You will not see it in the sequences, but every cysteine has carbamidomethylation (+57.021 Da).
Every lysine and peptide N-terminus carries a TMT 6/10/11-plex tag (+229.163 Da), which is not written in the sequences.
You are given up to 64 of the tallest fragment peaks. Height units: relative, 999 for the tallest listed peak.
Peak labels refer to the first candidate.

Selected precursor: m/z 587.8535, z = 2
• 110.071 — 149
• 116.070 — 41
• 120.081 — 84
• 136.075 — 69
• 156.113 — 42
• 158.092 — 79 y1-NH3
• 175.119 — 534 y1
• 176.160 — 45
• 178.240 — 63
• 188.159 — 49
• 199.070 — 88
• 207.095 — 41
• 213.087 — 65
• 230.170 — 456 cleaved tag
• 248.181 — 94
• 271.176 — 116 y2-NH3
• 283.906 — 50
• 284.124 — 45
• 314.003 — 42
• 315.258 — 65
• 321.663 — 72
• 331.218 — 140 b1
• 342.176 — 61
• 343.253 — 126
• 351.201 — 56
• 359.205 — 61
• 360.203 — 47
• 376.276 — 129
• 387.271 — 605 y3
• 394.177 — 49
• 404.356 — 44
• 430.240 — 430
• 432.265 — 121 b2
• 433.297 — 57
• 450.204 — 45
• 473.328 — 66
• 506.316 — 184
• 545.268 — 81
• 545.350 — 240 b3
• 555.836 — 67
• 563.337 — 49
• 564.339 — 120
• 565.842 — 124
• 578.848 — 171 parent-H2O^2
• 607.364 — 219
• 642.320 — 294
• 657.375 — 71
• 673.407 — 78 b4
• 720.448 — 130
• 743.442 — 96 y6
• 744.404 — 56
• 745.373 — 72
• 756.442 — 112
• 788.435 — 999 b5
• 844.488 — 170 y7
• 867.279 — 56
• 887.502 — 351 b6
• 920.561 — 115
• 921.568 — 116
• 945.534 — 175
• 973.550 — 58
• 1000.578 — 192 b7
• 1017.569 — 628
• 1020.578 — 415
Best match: TTIQDVLR, 99%
Elemental formula: C48[13C]4H92N13[15N]O16; Calculated monoisotopic mass: 1173.6920 Da; Error: +0.4 ppm; Matched intensity: 45%; Backbone bonds with an ion: 7 of 7; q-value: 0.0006; Order not fixed by the main ion series: none

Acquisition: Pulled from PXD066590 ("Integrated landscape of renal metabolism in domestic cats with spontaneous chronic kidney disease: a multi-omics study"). The sample originates from Felis catus. The sample: material: kidney medulla. The peptides come from proteins digested with trypsin. The experiment used Orbitrap Fusion Lumos as its mass spectrometer.